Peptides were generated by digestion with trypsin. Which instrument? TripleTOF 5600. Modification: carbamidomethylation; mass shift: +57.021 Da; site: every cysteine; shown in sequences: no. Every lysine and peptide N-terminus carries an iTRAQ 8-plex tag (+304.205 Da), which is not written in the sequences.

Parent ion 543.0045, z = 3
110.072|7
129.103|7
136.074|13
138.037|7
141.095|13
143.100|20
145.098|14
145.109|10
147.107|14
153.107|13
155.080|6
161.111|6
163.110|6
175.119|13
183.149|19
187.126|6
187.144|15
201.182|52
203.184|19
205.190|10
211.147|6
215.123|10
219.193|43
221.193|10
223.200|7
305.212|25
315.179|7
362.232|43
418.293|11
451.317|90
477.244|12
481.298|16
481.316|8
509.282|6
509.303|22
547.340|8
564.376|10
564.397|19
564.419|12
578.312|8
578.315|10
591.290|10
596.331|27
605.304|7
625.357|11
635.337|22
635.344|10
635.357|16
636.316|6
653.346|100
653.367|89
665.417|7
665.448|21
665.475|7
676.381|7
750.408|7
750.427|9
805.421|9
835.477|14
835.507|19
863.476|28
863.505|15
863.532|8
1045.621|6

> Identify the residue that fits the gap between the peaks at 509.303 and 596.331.
Observed difference: 87.028. Matching residue: serine (S). Residue mass: 87.032.

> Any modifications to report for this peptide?
No modifications to list.

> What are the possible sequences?
GFSGPIVTLK (near certain)

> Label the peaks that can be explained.
b4 = 653.35; y1 = 451.32; b1 = 362.23; b3 = 596.33; tag ion = 305.21; b2 = 509.30; y3 = 665.45; y2 = 564.40; b6 = 863.51; a4 = 625.36; b3-18 = 578.32; b4-18 = 635.34; a2 = 481.32; b5 = 750.41

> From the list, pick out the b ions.
b1, b2, b3, b4, b5 and b6.

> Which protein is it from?
4-hydroxy-4-methyl-2-oxoglutarate aldolase (Ahy_A10g050953, A0A445BAZ4), residues 73 to 82; the same sequence is also encoded elsewhere (other genes: 1).

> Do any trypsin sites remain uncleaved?
The peptide contains none.

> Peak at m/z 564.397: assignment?
The peak at m/z 564.397 is y2: the last 2 residues (LK), charge 1+.